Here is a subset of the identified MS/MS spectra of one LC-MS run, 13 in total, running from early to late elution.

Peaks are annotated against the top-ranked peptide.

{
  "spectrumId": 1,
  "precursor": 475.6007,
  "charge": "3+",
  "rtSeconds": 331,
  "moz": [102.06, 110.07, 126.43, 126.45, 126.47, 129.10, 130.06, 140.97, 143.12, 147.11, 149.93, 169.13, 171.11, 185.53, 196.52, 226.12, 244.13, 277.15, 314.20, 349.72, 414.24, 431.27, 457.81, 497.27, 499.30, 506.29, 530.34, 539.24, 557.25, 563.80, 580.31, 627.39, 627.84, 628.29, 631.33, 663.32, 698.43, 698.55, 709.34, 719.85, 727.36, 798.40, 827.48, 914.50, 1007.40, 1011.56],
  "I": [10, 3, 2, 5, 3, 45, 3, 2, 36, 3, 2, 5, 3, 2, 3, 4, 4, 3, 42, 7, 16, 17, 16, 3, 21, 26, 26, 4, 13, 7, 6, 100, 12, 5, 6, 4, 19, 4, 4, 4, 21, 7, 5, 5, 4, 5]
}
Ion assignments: imm E 102.06; y1-18 129.10; a2 143.12; y1 147.11; b2 171.11; internal KD 244.13; y5(2+) 314.20; y6(2+) 349.72; b4 414.24; y3 431.27; y9(2+) 506.29; y4 530.34; y10(2+) 563.80; b6-18 580.31; y5 627.39; y11(2+) 627.84; b12-17(2+) 631.33; y6 698.43; b7 727.36; b8 798.40; y7 827.48; y8 914.50; y9 1011.56
Match: GIKDPSEAPVQRK
Est. probability: 0.99
Modifications: none | Organism: Sordaria macrospora | Observed mass: 1423.780 Da | Residues the ladder does not order: G1-I2, Q11-R12

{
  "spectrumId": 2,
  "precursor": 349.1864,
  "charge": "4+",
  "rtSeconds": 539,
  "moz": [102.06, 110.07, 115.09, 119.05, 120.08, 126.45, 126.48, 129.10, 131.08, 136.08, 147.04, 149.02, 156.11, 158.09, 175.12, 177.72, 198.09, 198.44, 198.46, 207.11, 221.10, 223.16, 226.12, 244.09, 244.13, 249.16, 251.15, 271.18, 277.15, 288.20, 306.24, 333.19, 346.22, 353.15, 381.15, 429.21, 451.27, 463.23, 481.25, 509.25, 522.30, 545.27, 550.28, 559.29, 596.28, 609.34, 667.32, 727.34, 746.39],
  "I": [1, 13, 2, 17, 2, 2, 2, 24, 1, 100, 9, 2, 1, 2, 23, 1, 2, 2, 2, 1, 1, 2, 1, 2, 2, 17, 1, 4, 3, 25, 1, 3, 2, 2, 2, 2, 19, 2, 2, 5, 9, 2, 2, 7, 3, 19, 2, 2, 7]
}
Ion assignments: imm H 110.07; imm Y 136.08; y1-17 158.09; y1 175.12; internal DQ 244.09; internal KD 244.13; a2 249.16; y2-17 271.18; b2 277.15; y2 288.20; internal QHS 353.15; y7-17(2+) 429.21; y3 451.27; b8-18(2+) 463.23; internal KDQH 509.25; y4 522.30; y9-18(2+) 550.28; y9(2+) 559.29; y5 609.34; y6 746.39
Match: YIKDQHSAYLR
Est. probability: 0.99
Modifications: none | Organism: Sordaria macrospora | Observed mass: 1392.716 Da | Residues the ladder does not order: Y1-I2, K3-Q5

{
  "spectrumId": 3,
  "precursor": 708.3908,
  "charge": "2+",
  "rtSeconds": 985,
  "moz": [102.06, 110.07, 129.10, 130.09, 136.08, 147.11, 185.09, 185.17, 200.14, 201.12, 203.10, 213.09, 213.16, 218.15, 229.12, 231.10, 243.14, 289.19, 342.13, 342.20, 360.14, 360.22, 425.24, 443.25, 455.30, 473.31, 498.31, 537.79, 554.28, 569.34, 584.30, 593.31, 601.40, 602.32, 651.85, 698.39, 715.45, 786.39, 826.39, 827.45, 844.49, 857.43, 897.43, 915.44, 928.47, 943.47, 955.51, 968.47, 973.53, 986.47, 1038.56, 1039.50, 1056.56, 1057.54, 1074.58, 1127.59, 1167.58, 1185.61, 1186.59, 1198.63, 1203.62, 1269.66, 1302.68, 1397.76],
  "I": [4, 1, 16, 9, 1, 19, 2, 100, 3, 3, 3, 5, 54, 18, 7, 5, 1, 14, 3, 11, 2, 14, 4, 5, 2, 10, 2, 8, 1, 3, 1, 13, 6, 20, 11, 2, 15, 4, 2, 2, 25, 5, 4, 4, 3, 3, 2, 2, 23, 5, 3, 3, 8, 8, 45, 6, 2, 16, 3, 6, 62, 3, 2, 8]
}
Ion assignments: imm E 102.06; y1-18 129.10; y1-17 130.09; y1 147.11; a2 185.17; y2-18 200.14; y2-17 201.12; internal ET-28 203.10; internal ET-18 213.09; b2 213.16; y2 218.15; internal VE 229.12; internal ET 231.10; y3 289.19; b3 342.20; y4 360.22; b4-18 425.24; b4 443.25; y5 473.31; y10(2+) 537.79; b5-18 554.28; y11-18(2+) 593.31; y6 601.40; y11(2+) 602.32; y12(2+) 651.85; y7 715.45; y8 844.49; b8 943.47; y9-18 955.51; y9 973.53; b9-18 1038.56; b9 1056.56; y10-17 1057.54; y10 1074.58; b10 1127.59; y11-18 1185.61; y11-17 1186.59; b11 1198.63; y11 1203.62; b12 1269.66; y12 1302.68
Match: LVETEENKLAAAK
Est. probability: 0.99
Modifications: none | Organism: Sordaria macrospora | Observed mass: 1414.767 Da | Residues the ladder does not order: none

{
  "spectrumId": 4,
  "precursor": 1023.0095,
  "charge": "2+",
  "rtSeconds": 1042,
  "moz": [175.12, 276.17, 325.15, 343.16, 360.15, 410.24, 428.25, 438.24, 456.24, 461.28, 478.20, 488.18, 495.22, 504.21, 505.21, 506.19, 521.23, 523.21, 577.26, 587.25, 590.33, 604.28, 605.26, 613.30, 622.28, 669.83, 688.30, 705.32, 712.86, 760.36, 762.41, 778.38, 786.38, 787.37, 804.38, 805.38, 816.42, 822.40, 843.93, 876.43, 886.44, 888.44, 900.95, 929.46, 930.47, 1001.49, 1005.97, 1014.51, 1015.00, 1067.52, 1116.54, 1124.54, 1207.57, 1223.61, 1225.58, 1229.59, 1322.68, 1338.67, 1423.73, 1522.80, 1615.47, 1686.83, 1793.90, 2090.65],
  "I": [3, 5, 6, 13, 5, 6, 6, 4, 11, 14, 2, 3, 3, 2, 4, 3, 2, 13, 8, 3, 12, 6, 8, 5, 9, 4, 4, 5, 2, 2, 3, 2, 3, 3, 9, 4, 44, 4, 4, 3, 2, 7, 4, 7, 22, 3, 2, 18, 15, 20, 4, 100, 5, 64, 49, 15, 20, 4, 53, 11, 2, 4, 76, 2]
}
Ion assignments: y1 175.12; y2 276.17; b4 360.15; y4 461.28; internal HNPE 478.20; a5 495.22; b5-18 505.21; b5 523.21; y5 590.33; b6-18 604.28; b6 622.28; b7-18 705.32; b8-18 804.38; b8-17 805.38; y7 816.42; b8 822.40; y8 930.47; y9 1067.52; y10 1124.54; y11 1223.61; b12 1229.59; y12 1322.68; y13 1423.73; y14 1522.80
Match: TSGNYVTVVGHNPEEGKTR
Est. probability: 0.99
Modifications: none | Organism: Sordaria macrospora | Observed mass: 2044.004 Da | Residues the ladder does not order: T1-N4, P13-E14, G16-K17

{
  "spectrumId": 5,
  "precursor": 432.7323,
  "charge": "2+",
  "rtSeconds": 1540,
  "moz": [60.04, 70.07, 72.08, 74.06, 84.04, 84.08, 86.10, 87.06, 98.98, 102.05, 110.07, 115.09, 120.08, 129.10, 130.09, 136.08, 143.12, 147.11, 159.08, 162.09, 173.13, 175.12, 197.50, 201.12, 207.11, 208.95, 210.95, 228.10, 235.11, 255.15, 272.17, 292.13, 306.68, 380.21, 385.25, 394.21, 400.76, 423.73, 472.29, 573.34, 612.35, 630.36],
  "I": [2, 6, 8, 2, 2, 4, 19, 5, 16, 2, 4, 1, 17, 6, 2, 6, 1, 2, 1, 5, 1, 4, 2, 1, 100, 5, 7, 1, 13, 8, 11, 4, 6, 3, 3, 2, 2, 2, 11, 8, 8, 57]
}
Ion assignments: a1 60.04; imm P 70.07; imm T 74.06; imm L/I 86.10; imm F 120.08; internal GT 159.08; internal SI-28 173.13; y1 175.12; internal SI 201.12; a2 207.11; b2 235.11; y2-17 255.15; y2 272.17; b3 292.13; y6-18(2+) 306.68; y7-18(2+) 380.21; y3 385.25; prec-18(2+) 423.73; y4 472.29; y5 573.34; y6-18 612.35; y6 630.36
Match: SFGTSIPR
Est. probability: 0.99
Modifications: none | Organism: Sordaria macrospora | Observed mass: 863.450 Da | Residues the ladder does not order: S1-F2

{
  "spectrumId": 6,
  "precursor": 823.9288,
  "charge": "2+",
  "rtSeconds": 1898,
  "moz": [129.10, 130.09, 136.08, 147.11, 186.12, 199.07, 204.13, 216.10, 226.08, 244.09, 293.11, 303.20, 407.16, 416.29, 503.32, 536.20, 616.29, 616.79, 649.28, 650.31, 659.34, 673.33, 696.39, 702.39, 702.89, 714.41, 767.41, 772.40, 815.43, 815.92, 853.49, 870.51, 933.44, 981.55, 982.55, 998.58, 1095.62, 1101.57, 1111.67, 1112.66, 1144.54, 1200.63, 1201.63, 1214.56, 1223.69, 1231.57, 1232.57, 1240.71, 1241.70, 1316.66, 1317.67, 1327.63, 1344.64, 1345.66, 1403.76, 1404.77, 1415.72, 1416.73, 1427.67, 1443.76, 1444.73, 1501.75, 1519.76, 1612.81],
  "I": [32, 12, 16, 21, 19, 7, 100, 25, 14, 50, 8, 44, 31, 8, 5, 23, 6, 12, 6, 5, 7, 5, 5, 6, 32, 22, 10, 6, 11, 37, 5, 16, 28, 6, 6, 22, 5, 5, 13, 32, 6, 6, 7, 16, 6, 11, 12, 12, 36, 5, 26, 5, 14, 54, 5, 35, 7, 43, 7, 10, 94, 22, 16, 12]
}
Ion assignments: y1-18 129.10; y1-17 130.09; imm Y 136.08; y1 147.11; y2-18 186.12; y2 204.13; a2 216.10; b2-18 226.08; b2 244.09; internal EY 293.11; y3 303.20; b3 407.16; y4 416.29; y5 503.32; b4 536.20; b10(2+) 616.29; b5 649.28; y12(2+) 702.39; y7 714.41; y8-17 853.49; y8 870.51; b7 933.44; y9-17 981.55; y9 998.58; y10 1111.67; b9 1144.54; y11-17 1223.69; b10 1231.57; b10 13C 1232.57; y11 1240.71; a11 1316.66; b11-17 1327.63; b11 1344.64; y12 1403.76
Match: NEYELQRPNSLVGK
Est. probability: 0.99
Modifications: none | Organism: Sordaria macrospora | Observed mass: 1645.843 Da | Residues the ladder does not order: N1-E2, P8-N9

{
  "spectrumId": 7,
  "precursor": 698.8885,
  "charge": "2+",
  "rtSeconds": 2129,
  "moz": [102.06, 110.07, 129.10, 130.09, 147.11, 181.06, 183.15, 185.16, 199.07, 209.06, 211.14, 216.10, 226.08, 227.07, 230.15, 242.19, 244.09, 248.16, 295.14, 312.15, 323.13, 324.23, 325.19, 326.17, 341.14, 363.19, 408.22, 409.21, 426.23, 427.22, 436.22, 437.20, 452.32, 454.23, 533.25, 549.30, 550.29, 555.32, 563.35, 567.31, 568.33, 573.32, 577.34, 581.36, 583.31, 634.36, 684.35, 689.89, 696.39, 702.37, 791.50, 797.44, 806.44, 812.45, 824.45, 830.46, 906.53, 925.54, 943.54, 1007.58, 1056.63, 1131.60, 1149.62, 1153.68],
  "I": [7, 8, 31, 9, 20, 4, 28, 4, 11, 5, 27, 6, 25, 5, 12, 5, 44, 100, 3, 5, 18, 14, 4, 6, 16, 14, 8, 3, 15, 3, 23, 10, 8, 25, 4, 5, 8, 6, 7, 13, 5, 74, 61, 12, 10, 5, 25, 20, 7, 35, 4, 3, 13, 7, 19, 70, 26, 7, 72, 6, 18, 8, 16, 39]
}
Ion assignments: a1 102.06; y1-18 129.10; y1-17 130.09; y1 147.11; internal PL-28 183.15; internal PL 211.14; a2 216.10; b2-18 226.08; b2-17 227.07; y2-18 230.15; internal LK 242.19; b2 244.09; y2 248.16; b3-18 323.13; internal PLL 324.23; internal NPL 325.19; internal PLD 326.17; b3 341.14; y3 363.19; a4 426.23; internal PLDT 427.22; b4-18 436.22; b4-17 437.20; internal PLLK 452.32; b4 454.23; b5-18 549.30; b5-17 550.29; y5-18 555.32; b5 567.31; y10-18(2+) 568.33; y5 573.32; y10(2+) 577.34; internal PLLKE 581.36; y11(2+) 634.36; y6-18 684.35; prec-18(2+) 689.89; y6 702.37; b7-18 806.44; y7-18 812.45; b7 824.45; y7 830.46; y8-18 925.54; y8 943.54; y9 1056.63; b10-18 1131.60; b10 1149.62; y10 1153.68
Match: ENPLLKEPLDTK
Est. probability: 0.99
Modifications: none | Organism: Sordaria macrospora | Observed mass: 1395.762 Da | Residues the ladder does not order: P8-L9

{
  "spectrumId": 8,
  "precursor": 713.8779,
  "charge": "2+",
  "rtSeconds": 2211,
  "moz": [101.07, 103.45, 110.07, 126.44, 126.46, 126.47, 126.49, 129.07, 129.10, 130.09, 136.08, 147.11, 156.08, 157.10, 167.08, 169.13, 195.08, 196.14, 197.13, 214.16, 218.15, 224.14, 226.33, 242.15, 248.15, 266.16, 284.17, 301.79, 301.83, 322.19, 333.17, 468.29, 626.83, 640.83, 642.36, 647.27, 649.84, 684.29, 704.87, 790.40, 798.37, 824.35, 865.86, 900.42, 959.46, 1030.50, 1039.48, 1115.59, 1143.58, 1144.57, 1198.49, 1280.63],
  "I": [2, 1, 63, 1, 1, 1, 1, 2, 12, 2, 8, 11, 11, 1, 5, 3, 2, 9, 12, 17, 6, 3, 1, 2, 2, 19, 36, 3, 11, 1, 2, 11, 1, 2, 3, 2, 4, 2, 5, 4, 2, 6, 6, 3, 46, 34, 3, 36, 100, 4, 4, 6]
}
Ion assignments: imm H 110.07; a2 129.10; y1-17 130.09; y1 147.11; b2 157.10; y2-18 266.16; y2 284.17; internal AIH 322.19; y4 468.29; y11-18(2+) 626.83; b12(2+) 640.83; b6 642.36; prec-18(2+) 704.87; y8 900.42; b9 959.46; b10 1030.50; a11 1115.59; b11 1143.58
Match: GVTIRDAMDAIHK
Est. probability: 0.99
Modifications: none | Organism: Sordaria macrospora | Observed mass: 1425.741 Da | Residues the ladder does not order: G1-V2, T3-R5, A7-D9

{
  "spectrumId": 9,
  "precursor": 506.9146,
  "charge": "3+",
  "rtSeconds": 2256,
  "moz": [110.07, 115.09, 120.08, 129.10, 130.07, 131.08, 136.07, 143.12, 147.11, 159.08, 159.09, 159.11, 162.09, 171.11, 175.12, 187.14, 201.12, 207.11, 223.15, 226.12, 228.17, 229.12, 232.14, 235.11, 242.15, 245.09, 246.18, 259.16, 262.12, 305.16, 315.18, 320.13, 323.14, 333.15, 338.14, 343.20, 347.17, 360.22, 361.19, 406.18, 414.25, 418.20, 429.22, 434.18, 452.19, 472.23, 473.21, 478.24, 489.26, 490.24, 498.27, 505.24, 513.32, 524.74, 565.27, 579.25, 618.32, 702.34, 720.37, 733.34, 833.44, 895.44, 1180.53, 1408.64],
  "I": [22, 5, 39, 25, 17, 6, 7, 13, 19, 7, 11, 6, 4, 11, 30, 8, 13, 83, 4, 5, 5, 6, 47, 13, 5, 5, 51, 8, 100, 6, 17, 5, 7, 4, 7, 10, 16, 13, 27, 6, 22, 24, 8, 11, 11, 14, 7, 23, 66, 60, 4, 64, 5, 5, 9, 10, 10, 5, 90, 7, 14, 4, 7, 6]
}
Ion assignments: imm H 110.07; imm F 120.08; y1 175.12; a2 207.11; b2 235.11; internal GQH 323.14; internal EGQH 452.19; b9-18(2+) 490.24; y4-17 505.24; y6-18 702.34; y6 720.37; y7 833.44
Match: SFEGQHIPTEFAR
Est. probability: 0.90
Modifications: none | Organism: Sordaria macrospora | Observed mass: 1517.722 Da | Residues the ladder does not order: S1-F2, E3-H6, P8-A12

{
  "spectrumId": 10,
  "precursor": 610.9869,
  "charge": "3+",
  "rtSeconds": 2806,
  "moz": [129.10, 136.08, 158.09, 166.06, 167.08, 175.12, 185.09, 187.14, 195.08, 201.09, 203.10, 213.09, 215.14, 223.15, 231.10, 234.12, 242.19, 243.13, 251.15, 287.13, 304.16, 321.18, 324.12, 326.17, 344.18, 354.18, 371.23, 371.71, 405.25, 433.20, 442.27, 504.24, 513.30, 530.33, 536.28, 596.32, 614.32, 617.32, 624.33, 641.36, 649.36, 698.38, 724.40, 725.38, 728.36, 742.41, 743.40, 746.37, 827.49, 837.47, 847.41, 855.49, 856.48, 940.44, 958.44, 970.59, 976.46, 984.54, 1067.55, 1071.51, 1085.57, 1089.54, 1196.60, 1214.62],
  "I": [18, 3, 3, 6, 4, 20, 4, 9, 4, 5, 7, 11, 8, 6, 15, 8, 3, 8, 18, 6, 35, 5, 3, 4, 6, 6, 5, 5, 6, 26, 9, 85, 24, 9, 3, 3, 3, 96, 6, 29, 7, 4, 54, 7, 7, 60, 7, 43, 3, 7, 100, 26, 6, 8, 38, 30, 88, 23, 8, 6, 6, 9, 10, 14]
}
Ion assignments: y1-17 158.09; y1 175.12; internal TL-28 187.14; internal EA 201.09; internal ET-28 203.10; internal ET-18 213.09; internal TL 215.14; internal ET 231.10; b2 242.19; internal LE 243.13; y2-17 287.13; y2 304.16; b6(2+) 321.18; internal TLE-18 326.17; internal TLE 344.18; b3 371.23; b7(2+) 371.71; y3 433.20; b4 442.27; y4 504.24; b5 513.30; y9-18(2+) 536.28; y5 617.32; b6-17 624.33; b6 641.36; b7-18 724.40; b7-17 725.38; y6-18 728.36; b7 742.41; y6 746.37; b8-18 837.47; y7 847.41; b8 855.49; y8-18 958.44; y8 976.46; b9 984.54; b10 1085.57; y9 1089.54; b11-18 1196.60; b11 1214.62
Match: KLEAAQTLETELAEER
Est. probability: 0.99
Modifications: none | Organism: Sordaria macrospora | Observed mass: 1829.939 Da | Residues the ladder does not order: K1-L2

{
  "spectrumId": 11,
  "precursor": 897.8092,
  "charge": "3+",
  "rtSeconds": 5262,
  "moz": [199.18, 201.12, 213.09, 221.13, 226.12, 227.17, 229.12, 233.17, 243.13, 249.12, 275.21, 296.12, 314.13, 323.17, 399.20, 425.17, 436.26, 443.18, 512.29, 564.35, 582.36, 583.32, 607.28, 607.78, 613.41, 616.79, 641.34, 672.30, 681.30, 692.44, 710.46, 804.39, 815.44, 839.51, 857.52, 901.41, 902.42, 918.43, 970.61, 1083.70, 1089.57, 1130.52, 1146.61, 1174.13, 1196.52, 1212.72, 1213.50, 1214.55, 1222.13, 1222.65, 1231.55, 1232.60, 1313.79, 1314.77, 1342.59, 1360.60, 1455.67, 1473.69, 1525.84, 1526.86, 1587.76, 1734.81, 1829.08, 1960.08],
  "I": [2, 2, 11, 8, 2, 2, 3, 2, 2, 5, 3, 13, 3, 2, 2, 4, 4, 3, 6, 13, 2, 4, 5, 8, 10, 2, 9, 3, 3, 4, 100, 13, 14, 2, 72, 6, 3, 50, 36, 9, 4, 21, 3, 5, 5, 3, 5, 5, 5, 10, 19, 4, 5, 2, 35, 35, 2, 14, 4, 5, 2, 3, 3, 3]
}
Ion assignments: internal LI-28 199.18; internal PD 213.09; a2 221.13; internal PQ 226.12; internal LI 227.17; internal IE 243.13; b2 249.12; y2 275.21; internal PDT-18 296.12; internal PDT 314.13; internal PPQ 323.17; internal PPGF 399.20; internal PPQL 436.26; internal PDTE 443.18; internal PPGFI 512.29; internal PPQLK 564.35; y5 613.41; y6 710.46; y7 857.52; y8 970.61; y9 1083.70; y10 1212.72; y21(2+) 1222.13; y21(2+) 13C 1222.65; y11 1313.79; b12-18 1360.60; y13 1525.84; y13 13C 1526.86
Match: FTPPGFIEYNPDTELIFPPQLKK
Est. probability: 0.90
Modifications: none | Organism: Sordaria macrospora | Observed mass: 2690.406 Da | Residues the ladder does not order: F1-T2, P3-N10, P11-D12, P19-L21

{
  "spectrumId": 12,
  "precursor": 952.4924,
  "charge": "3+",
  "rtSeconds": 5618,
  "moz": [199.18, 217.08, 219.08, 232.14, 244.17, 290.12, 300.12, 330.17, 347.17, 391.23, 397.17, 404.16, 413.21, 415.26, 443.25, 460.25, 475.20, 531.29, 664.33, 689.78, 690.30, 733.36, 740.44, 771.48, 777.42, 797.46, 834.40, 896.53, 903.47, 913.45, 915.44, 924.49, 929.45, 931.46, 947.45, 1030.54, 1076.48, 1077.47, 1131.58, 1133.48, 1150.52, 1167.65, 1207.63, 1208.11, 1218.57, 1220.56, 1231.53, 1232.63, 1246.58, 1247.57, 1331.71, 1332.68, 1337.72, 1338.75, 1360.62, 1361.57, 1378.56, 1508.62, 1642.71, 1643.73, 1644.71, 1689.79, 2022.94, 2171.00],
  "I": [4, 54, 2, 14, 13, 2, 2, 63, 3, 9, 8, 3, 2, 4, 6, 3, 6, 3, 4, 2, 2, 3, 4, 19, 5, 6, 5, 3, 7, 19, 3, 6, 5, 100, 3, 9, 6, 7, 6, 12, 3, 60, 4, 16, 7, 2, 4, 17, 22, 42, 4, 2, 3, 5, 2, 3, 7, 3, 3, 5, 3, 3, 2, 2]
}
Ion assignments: b2 217.08; y2 244.17; internal PSD 300.12; b3 330.17; y3 391.23; internal PPSD 397.17; a4 415.26; b4 443.25; y7 771.48; y11 1167.65
Match: SELIPSDLFESHYGIPPSDPVAIFPK
Est. probability: 0.90
Modifications: none | Organism: Sordaria macrospora | Observed mass: 2854.455 Da | Residues the ladder does not order: S1-E2, P5-I15, P16-D19, P20-I23, P25-K26

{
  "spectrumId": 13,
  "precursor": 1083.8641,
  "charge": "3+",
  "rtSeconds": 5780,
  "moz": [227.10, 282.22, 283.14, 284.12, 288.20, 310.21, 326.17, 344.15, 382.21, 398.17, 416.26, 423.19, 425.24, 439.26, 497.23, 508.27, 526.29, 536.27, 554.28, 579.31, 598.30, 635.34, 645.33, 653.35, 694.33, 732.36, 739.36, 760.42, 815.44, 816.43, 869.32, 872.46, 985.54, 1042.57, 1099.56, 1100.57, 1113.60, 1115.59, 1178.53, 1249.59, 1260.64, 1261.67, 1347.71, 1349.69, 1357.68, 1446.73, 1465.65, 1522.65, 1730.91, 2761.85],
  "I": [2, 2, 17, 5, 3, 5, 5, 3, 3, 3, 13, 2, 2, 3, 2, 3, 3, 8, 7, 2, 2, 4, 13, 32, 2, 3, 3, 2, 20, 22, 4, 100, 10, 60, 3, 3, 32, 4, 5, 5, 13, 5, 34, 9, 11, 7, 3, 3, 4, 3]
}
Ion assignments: internal PGQ 283.14; y2 288.20; internal PLV 310.21; internal DPL 326.17; b3 344.15; internal PGQV 382.21; internal DPGQ 398.17; y3 416.26; b4-18 423.19; internal VDPL 425.24; a5 526.29; b5-18 536.27; b5 554.28; b6-18 635.34; y5 645.33; b6 653.35; y7 815.44; y16(2+) 816.43; y8 872.46; y9 985.54; y10 1042.57; y11 1113.60; y13 1347.71
Match: EVDPLVYNM[Oxidation]SLEDPGQVSFAGIGGLNDQIR
Est. probability: 0.90
Modifications: oxidation on M9 | Organism: Sordaria macrospora | Observed mass: 3248.570 Da | Residues the ladder does not order: E1-D3, P4-L5, Y7-P14, G15-V17, S18-F19, G24-L25, N26-D27, I29-R30

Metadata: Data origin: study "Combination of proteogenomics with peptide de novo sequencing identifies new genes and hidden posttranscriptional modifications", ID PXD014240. The material is from Sordaria macrospora. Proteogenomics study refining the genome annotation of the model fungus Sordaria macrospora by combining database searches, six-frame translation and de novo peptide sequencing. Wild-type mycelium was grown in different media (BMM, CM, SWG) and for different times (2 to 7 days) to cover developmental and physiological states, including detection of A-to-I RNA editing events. Sample conditions: strain: R19027 (wild type); genotype: wild type; genome: PRJNA391581; material: mycelium; time: 7 days; medium: BMM liquid medium; method: trypsin digestion, pH 8. Enzyme used for proteolysis: trypsin.